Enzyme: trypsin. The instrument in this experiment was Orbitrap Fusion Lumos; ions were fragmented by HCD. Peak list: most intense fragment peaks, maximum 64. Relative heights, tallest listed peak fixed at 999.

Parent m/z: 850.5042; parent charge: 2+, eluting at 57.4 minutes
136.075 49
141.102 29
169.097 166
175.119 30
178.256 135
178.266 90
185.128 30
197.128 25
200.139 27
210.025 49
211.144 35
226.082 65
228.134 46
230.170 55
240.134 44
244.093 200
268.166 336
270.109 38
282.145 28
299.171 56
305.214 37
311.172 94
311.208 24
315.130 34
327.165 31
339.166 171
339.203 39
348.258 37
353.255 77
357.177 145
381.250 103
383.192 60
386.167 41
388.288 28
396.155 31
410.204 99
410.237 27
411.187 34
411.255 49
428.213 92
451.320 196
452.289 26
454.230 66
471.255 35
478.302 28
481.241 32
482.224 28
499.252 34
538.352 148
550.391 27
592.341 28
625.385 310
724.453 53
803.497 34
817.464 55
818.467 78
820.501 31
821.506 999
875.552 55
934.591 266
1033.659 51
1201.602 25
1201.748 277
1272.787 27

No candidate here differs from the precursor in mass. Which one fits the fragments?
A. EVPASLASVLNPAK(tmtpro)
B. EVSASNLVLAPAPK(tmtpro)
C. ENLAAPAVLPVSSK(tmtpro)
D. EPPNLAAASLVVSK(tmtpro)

Option C. Matched b and y ions per candidate: 1 for A, 1 for B, 13 for C and 2 for D.

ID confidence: firm
Interpreted peaks:
y_1 451.320
y_2 538.352
y_3 625.385
y_4 724.453
y_5 821.506
y_6 934.591
y_7 1033.659
y_9 1201.748
y_10 1272.787
b_2 244.093
b_3 357.177
b_4 428.213
b_5 499.252
y_5-H2O 803.497
b_2-H2O 226.082
b_3-H2O 339.166
b_4-H2O 410.204
b_4-NH3 411.187
b_5-H2O 481.241
b_5-NH3 482.224
a_5 471.255
int AP-CO 141.102
int AP 169.097
int LA 185.128
int PV 197.128
int NL-CO 200.139
int LP 211.144
int NL 228.134
int AAP 240.134
int PAV 268.166
int NLA 299.171
int AAPA 311.172
int APAV 339.203
int PAVL 381.250
int PAVLP 478.302
intact tag 305.214